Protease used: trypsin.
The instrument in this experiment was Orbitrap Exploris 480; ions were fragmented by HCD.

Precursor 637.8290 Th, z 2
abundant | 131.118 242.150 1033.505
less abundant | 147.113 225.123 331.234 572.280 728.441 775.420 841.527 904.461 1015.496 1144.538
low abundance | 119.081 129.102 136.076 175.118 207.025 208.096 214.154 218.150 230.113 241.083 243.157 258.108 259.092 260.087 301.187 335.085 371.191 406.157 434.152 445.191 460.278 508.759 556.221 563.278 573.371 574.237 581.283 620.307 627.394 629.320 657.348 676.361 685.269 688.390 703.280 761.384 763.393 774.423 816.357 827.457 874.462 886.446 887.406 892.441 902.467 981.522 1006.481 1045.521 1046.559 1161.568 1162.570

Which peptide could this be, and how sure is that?
#1 LQEESDLELAK - 99%

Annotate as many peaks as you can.
129.102 -> y1-H2O, 147.113 -> y1, 214.154 -> a2, 218.150 -> y2, 225.123 -> b2-NH3, 230.113 -> internal QE-CO, 241.083 -> internal EE-H2O, 242.150 -> b2, 258.108 -> internal QE, 259.092 -> internal EE, 331.234 -> y3, 371.191 -> b3, 445.191 -> internal ESDL, 460.278 -> y4, 572.280 -> y10-H2O(2+), 581.283 -> y10(2+), 629.320 -> precursor-NH3(2+), 685.269 -> b6-NH3, 688.390 -> y6, 775.420 -> y7, 886.446 -> y8-H2O, 904.461 -> y8, 1015.496 -> y9-H2O, 1033.505 -> y9, 1144.538 -> y10-NH3, 1161.568 -> y10, 1162.570 -> y10 13C

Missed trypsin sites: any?
No missed sites.